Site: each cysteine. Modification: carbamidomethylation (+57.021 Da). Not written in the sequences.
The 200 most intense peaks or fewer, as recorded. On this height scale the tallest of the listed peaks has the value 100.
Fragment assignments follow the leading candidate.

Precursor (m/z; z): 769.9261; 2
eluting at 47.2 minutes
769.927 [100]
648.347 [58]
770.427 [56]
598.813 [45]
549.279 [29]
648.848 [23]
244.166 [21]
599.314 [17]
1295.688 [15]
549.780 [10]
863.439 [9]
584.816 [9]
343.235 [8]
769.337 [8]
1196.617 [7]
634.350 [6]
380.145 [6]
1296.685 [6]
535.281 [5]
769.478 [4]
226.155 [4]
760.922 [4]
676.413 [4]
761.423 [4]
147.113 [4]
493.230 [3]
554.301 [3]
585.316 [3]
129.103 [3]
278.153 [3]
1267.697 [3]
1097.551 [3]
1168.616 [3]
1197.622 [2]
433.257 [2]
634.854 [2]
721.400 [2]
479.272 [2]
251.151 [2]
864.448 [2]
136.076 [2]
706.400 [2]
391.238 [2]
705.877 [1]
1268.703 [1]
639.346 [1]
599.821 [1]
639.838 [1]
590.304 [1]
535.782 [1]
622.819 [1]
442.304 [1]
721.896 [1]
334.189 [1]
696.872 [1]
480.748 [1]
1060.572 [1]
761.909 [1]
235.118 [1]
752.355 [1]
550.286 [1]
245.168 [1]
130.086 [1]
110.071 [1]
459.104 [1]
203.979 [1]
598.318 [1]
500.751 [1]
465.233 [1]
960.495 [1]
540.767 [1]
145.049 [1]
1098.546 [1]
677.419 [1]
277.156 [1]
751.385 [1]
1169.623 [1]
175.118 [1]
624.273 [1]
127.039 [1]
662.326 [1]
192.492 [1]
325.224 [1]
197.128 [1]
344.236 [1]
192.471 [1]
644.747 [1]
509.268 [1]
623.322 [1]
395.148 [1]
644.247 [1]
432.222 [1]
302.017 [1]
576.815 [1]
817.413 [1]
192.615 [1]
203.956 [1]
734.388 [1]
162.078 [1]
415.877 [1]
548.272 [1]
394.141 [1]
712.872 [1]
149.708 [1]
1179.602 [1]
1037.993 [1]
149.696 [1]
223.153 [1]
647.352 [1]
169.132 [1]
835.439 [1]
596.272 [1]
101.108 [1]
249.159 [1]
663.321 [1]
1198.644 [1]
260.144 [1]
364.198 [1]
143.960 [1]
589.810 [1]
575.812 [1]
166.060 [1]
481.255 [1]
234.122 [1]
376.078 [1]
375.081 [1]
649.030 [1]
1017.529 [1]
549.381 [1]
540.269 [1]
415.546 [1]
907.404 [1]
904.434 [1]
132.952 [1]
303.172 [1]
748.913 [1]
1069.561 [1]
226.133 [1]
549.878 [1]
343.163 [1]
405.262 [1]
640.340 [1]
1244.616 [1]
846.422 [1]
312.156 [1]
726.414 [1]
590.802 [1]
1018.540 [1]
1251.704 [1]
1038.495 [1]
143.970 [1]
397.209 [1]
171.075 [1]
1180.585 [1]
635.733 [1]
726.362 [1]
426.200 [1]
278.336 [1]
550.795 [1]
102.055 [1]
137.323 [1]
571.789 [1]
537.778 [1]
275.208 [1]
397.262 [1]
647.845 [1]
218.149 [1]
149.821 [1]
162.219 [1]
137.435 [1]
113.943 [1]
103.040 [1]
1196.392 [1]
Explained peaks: 101.108 = immonium K; 102.055 = immonium E; 110.071 = immonium H; 129.103 = y1-18; 130.086 = y1-17; 147.113 = y1; 169.132 = internal-VP-28; 197.128 = internal-VP; 226.155 = y2-18; 235.118 = internal-PH; 244.166 = y2; 245.168 = y2+i; 325.224 = y3-18; 334.189 = internal-PHV; 343.235 = y3; 344.236 = y3+i; 432.222 = b8^2; 433.257 = internal-PHVV; 442.304 = y4; 479.272 = b4; 480.748 = b9^2; 540.269 = b10-18^2; 540.767 = b10-17^2; 549.279 = b10^2; 549.780 = b10^2+i; 550.286 = b10^2+2i; 589.810 = b11-18^2; 590.304 = b11-17^2; 590.802 = b11-17^2+i; 598.813 = b11^2; 599.314 = b11^2+i; 599.821 = b11^2+2i; 639.346 = b12-18^2; 639.838 = b12-17^2; 640.340 = b12-17^2+i; 648.347 = b12^2; 648.848 = b12^2+i; 676.413 = y6; 677.419 = y6+i; 696.872 = b13^2; 706.400 = a7; 721.400 = y13^2; 721.896 = y13^2+i; 734.388 = b7; 760.922 = precursor-18^2; 761.423 = precursor-18^2+i; 769.927 = precursor^2; 770.427 = precursor^2+i; 835.439 = a8; 863.439 = b8; 864.448 = b8+i; 960.495 = b9; 1060.572 = y10; 1069.561 = a10; 1097.551 = b10; 1098.546 = b10+i; 1179.602 = b11-17; 1196.617 = b11; 1197.622 = b11+i; 1267.697 = a12; 1268.703 = a12+i; 1295.688 = b12; 1296.685 = b12+i
Leading candidate: PPQRPASEPHVVPK (confident, 99%)
Formula: C69H111N21O19 | Calculated mass: 1537.8365 Da | Error: +0.7 ppm | Intensity explained: 81% | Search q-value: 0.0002 | From protein: Titin (TTN, Q8WZ42) | Termini: one end was not made by the enzyme | Order taken from the database: P2-R4, P5-S7

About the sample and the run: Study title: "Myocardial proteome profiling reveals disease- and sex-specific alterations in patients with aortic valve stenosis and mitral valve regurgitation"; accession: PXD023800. The sample was prepared from Homo sapiens. Left ventricular myocardial biopsies from patients with aortic valve stenosis, mitral valve regurgitation and healthy donor hearts were profiled by label-free proteomics to find disease- and sex-specific protein changes. Individual samples were measured on an Orbitrap Fusion, and a pooled reference peptide mix from all groups was measured on a Q Exactive HF-X. Cleaved with trypsin. Fragmentation | HCD.